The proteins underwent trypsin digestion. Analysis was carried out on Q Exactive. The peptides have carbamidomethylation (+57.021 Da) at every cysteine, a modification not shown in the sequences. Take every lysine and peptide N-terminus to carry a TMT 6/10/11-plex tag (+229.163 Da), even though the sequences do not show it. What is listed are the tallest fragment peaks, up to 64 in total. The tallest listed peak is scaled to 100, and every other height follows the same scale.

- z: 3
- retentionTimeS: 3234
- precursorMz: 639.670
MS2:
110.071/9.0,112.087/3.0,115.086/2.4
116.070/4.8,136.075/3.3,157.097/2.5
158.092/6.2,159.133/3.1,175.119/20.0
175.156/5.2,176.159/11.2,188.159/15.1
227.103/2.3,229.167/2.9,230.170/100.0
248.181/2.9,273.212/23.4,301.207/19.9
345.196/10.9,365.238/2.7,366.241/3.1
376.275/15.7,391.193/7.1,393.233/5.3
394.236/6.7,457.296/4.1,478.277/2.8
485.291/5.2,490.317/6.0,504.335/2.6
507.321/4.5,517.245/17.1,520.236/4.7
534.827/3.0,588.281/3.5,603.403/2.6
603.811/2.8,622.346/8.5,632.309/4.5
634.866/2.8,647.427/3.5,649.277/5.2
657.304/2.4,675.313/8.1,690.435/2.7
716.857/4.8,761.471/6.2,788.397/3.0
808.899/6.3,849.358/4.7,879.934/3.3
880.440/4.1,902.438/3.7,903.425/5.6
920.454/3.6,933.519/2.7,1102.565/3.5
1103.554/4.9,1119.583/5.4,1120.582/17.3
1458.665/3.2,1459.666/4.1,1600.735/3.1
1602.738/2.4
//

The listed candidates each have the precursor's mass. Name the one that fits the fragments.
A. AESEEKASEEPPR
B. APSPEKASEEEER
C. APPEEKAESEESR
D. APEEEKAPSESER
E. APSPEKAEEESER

E. Count the b and y ions that match: 3 for A, 8 for B, 5 for C, 5 for D and 12 for E.

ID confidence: 99%
Assigned peaks:
R-NH3 immonium	112.087
y1-NH3	158.092
y1	175.119
cleaved tag	230.170
a1	273.212
b1	301.207
y3	391.193
a3	457.296
b3	485.291
y4	520.236
b6^2	534.827
y8^2	603.811
b8^2	634.866
y5	649.277
y10^2	716.857
y12^2	808.899
y7	849.358